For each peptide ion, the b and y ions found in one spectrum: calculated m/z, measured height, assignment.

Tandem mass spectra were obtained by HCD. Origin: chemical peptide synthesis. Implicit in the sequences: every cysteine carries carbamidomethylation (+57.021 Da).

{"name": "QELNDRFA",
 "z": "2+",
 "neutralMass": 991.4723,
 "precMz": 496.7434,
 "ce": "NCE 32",
 "mass_to_charge": [237.123, 258.108, 371.193, 378.685, 393.224, 452.220, 508.251, 622.294, 735.378, 864.421],
 "I": [70, 110, 30, 30, 350, 170, 360, 999, 879, 190],
 "ann": ["y2", "b2", "b3", "b6^2+", "y3", "b7^2+", "y4", "y5", "y6", "y7"]}

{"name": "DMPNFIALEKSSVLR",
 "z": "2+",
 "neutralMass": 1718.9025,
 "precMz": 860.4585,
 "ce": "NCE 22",
 "mass_to_charge": [175.119, 247.075, 474.303, 561.336, 605.239, 631.877, 689.430, 718.323, 737.425, 789.360, 802.945, 818.473, 902.444, 931.557, 1002.594, 1031.487, 1115.678, 1262.747, 1376.790, 1473.842],
 "I": [30, 20, 20, 50, 70, 20, 60, 60, 999, 30, 380, 70, 20, 70, 200, 40, 90, 20, 10, 30],
 "ann": ["y1", "b2", "y4", "y5", "b5", "y11^2+", "y6", "b6", "y13^2+", "b7", "y14^2+", "y7", "b8", "y8", "y9", "b9", "y10", "y11", "y12", "y13"]}

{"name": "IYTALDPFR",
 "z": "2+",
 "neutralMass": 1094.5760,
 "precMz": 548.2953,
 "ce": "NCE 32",
 "mass_to_charge": [175.119, 277.155, 378.202, 419.240, 449.239, 534.267, 647.351, 718.388, 819.436, 982.499],
 "I": [60, 200, 60, 959, 10, 140, 230, 280, 999, 200],
 "ann": ["y1", "b2", "b3", "y3", "b4", "y4", "y5", "y6", "y7", "y8"]}

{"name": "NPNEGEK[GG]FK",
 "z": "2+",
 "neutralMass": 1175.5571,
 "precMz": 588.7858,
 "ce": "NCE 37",
 "mass_to_charge": [147.113, 212.103, 294.181, 326.146, 333.184, 455.188, 531.764, 536.319, 665.362, 722.383, 851.426, 965.469, 1062.521],
 "I": [400, 549, 460, 100, 20, 50, 509, 539, 250, 999, 779, 729, 130],
 "ann": ["y1", "b2", "y2", "b3", "y4^2+", "b4", "y8^2+", "y3", "y4", "y5", "y6", "y7", "y8"]}

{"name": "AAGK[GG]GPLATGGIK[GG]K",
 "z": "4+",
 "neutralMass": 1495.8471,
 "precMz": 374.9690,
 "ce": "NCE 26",
 "mass_to_charge": [143.081, 147.113, 200.103, 221.624, 250.135, 251.671, 280.182, 298.661, 301.187, 308.692, 333.538, 352.545, 355.203, 359.216, 389.251, 390.722, 394.735, 433.258, 441.246, 442.241, 451.277, 469.756, 498.267, 499.262, 499.803, 502.335, 528.314, 559.356, 596.315, 616.378, 649.383, 709.399, 717.425, 780.436, 788.462, 901.547, 998.599],
 "I": [400, 100, 40, 60, 20, 70, 130, 50, 20, 70, 60, 20, 90, 340, 470, 20, 100, 40, 30, 60, 100, 10, 20, 200, 90, 280, 50, 619, 40, 999, 40, 150, 480, 30, 210, 30, 20],
 "ann": ["b2", "y1", "b3", "b4^2+", "b5^2+", "y3^2+", "y4^2+", "b6^2+", "y8^3+", "y5^2+", "y9^3+", "y10^3+", "b7^2+", "y6^2+", "y2", "b8^2+", "y7^2+", "y11^3+", "b9^2+", "b4", "y8^2+", "b10^2+", "b11^2+", "b5", "y9^2+", "y3", "y10^2+", "y4", "b6", "y5", "y11^2+", "b7", "y6", "b8", "y7", "y8", "y9"]}

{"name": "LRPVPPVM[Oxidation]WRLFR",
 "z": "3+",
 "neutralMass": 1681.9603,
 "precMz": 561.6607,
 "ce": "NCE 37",
 "mass_to_charge": [175.119, 233.660, 270.192, 282.187, 296.190, 322.187, 330.713, 389.230, 435.271, 466.314, 560.808, 563.366, 609.334, 624.855, 707.395, 759.488, 777.452],
 "I": [468, 64, 659, 893, 42, 64, 149, 149, 149, 999, 64, 42, 489, 21, 234, 149, 42],
 "ann": ["y1", "b4^2+", "b2", "b5^2+", "y4^2+", "y2", "b6^2+", "y5^2+", "y3", "b4", "y8^2+", "b5", "y9^2+", "b10^2+", "y11^2+", "b7", "y5"]}

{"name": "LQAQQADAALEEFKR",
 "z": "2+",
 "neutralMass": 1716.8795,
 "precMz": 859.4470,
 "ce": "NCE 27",
 "mass_to_charge": [175.119, 242.150, 303.214, 313.187, 441.246, 450.282, 569.304, 575.299, 579.325, 639.328, 640.341, 703.357, 708.367, 738.876, 755.368, 802.905, 821.452, 826.405, 892.489, 897.442, 963.526, 1010.527, 1078.553, 1139.569, 1149.590, 1268.612, 1277.648, 1405.707, 1476.744],
 "I": [200, 779, 60, 340, 240, 150, 150, 20, 190, 90, 110, 220, 240, 999, 160, 220, 280, 90, 330, 100, 519, 40, 599, 20, 759, 20, 599, 200, 569],
 "ann": ["y1", "b2", "y2", "b3", "b4", "y3", "b5", "y10^2+", "y4", "y11^2+", "b6", "y12^2+", "y5", "y13^2+", "b7", "y14^2+", "y6", "b8", "y7", "b9", "y8", "b10", "y9", "b11", "y10", "b12", "y11", "y12", "y13"]}

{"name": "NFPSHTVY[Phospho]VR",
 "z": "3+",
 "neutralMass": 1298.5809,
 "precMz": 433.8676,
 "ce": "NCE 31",
 "mass_to_charge": [175.119, 262.119, 274.187, 427.700, 471.216, 517.217, 519.742, 593.276, 616.285, 717.333, 854.392, 941.424],
 "I": [230, 100, 50, 539, 490, 350, 909, 40, 440, 999, 50, 120],
 "ann": ["y1", "b2", "y2", "y6^2+", "y7^2+", "y3", "y8^2+", "y9^2+", "y4", "y5", "y6", "y7"]}

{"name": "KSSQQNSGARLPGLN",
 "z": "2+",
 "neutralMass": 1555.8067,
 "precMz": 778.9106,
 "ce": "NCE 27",
 "mass_to_charge": [400.219, 656.342, 669.404, 712.884, 797.463, 884.495, 998.538, 1126.596, 1157.602, 1428.719],
 "I": [699, 100, 100, 999, 200, 200, 300, 200, 300, 100],
 "ann": ["y4", "b13^2+", "y6", "b14^2+", "y8", "y9", "y10", "y11", "b11", "y14"]}

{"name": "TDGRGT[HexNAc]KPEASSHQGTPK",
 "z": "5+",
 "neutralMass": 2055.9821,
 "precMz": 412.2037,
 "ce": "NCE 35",
 "mass_to_charge": [147.113, 217.082, 244.166, 334.180, 345.213, 377.696, 380.188, 402.235, 421.212, 430.204, 456.730, 487.226, 530.293, 569.778, 667.352, 754.384, 841.416, 912.453, 1041.496],
 "I": [250, 90, 999, 20, 60, 20, 70, 80, 80, 30, 70, 110, 120, 70, 40, 30, 120, 110, 60],
 "ann": ["y1", "b2", "y2", "y6^2+", "y3", "y7^2+", "y11^3+", "y4", "y8^2+", "b4", "y9^2+", "b5", "y5", "y11^2+", "y6", "y7", "y8", "y9", "y10"]}

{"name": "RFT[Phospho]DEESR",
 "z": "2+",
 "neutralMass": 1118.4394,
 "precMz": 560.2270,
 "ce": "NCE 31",
 "mass_to_charge": [175.119, 262.151, 304.177, 391.194, 520.236, 600.218, 635.263, 729.260, 816.277, 858.303, 945.335],
 "I": [80, 420, 90, 50, 999, 80, 240, 30, 10, 110, 10],
 "ann": ["y1", "y2", "b2", "y3", "y4", "b4", "y5", "b5", "y6", "b6", "b7"]}

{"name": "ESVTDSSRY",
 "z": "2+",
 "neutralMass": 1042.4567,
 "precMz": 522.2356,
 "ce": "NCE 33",
 "mass_to_charge": [182.081, 217.082, 314.140, 316.150, 338.182, 364.664, 414.198, 425.214, 512.246, 627.273, 728.321, 827.389, 914.421],
 "I": [360, 170, 10, 10, 20, 30, 20, 80, 549, 599, 999, 210, 60],
 "ann": ["y1", "b2", "y5^2+", "b3", "y2", "y6^2+", "y7^2+", "y3", "y4", "y5", "y6", "y7", "y8"]}

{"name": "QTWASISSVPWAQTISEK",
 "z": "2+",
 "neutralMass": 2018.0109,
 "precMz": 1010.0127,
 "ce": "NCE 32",
 "mass_to_charge": [147.113, 230.114, 363.187, 416.193, 476.271, 487.230, 577.319, 687.346, 705.378, 776.415, 962.494, 1059.547, 1158.615, 1245.647, 1332.679, 1445.763, 1532.796, 1603.833, 1789.912],
 "I": [20, 130, 120, 80, 60, 90, 140, 30, 100, 140, 40, 999, 120, 130, 350, 110, 120, 60, 20],
 "ann": ["y1", "b2", "y3", "b3", "y4", "b4", "y5", "b6", "y6", "y7", "y8", "y9", "y10", "y11", "y12", "y13", "y14", "y15", "y16"]}